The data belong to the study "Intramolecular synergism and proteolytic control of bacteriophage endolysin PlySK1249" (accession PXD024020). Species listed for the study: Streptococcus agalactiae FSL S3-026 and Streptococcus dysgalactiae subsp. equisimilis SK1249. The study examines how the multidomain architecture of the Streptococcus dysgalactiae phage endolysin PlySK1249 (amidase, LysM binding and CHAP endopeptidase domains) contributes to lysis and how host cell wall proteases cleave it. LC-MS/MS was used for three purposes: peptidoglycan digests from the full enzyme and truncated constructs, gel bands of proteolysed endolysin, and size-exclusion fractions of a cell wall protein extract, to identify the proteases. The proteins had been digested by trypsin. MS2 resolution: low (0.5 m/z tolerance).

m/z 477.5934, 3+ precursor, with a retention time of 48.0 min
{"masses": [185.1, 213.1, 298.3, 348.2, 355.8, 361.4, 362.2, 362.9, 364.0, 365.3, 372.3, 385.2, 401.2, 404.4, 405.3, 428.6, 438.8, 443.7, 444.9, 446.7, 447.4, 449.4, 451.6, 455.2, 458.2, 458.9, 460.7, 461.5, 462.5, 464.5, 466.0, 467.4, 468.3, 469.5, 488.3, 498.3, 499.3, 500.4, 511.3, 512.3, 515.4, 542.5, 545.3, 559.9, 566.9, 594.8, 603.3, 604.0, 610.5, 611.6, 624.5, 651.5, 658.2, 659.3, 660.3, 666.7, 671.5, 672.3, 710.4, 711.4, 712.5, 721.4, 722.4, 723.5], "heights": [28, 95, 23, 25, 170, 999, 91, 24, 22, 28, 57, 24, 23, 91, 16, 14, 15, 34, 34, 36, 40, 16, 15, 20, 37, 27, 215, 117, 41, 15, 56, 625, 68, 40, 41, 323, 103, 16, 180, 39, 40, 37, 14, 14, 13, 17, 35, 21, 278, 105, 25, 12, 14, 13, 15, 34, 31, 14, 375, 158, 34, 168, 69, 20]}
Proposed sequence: REVLPDPLYNSK [99%]
Mods: none
Monoisotopic mass: 1429.7565 Da
Intensity explained: 66%
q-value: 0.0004
Stretches of unproven order: R1-V3, P5-D6, N10-K12
Interpreted peaks: y6²⁺ 361.4, y8²⁺ 467.4, b6 710.4, b4 498.3, b8²⁺ 460.7, y4 511.3, b6²⁺ 355.8, y6 721.4, b6+i 711.4, b4+i 499.3, b7²⁺ 404.4, y6+i 722.4, y4+i 512.3, b9²⁺ 542.5, y3 348.2, b3 385.2